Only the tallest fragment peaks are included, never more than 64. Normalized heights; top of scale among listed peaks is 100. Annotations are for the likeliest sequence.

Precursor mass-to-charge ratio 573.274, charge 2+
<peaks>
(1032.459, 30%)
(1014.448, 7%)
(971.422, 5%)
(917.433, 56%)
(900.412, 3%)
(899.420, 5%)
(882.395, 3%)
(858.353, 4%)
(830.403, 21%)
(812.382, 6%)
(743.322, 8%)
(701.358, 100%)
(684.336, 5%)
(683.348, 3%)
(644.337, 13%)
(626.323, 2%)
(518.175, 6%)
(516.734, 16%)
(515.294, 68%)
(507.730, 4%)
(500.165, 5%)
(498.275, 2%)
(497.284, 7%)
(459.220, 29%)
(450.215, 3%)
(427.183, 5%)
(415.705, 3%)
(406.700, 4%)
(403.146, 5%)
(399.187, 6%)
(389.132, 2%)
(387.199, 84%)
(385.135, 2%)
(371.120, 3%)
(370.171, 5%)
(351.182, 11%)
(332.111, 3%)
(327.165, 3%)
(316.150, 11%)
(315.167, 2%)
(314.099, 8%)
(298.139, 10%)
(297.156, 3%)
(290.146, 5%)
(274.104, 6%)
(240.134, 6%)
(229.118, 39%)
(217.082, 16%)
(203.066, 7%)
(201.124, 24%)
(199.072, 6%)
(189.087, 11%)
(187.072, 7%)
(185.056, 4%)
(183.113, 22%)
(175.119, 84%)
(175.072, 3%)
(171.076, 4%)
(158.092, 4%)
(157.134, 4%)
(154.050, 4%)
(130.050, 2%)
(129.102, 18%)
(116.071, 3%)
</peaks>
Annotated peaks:
y1-NH3: 158.092
internal DS-CO: 175.072
y1: 175.119
internal DS-H2O: 185.056
internal EG: 187.072
internal SE-CO: 189.087
internal SE-H2O: 199.072
a2: 201.124
internal DS: 203.066
internal SE: 217.082
b2: 229.118
internal SEG: 274.104
y2: 290.146
internal GEK-H2O: 297.156
b3-H2O: 298.139
internal DSE-H2O: 314.099
internal GEK: 315.167
b3: 316.150
internal DSE: 332.111
y6^2: 351.182
y3-NH3: 370.171
y3: 387.199
internal DSEG: 389.132
internal SEGE: 403.146
y7-H2O^2: 406.700
y7^2: 415.705
b4-H2O: 427.183
y8-H2O^2: 450.215
y8^2: 459.220
y4-H2O: 497.284
y9-H2O^2: 507.730
y4: 515.294
y9^2: 516.734
y5-H2O: 626.323
y5: 644.337
y6-H2O: 683.348
y6-NH3: 684.336
y6: 701.358
y7: 830.403
y8-H2O: 899.420
y8-NH3: 900.412
y8: 917.433
y9-H2O: 1014.448
y9: 1032.459
Possible identities:
1. IDSEGEKPDR: 0.99
Formula: C46H76N14O20 | Calculated monoisotopic mass: 1144.5360 Da | Protein: Break repair meiotic recombinase recruitment factor 1 (BRME1, Q0VDD7) | Protein positions: 240-249

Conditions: Organism of origin: Homo sapiens. Precursors were fragmented using HCD.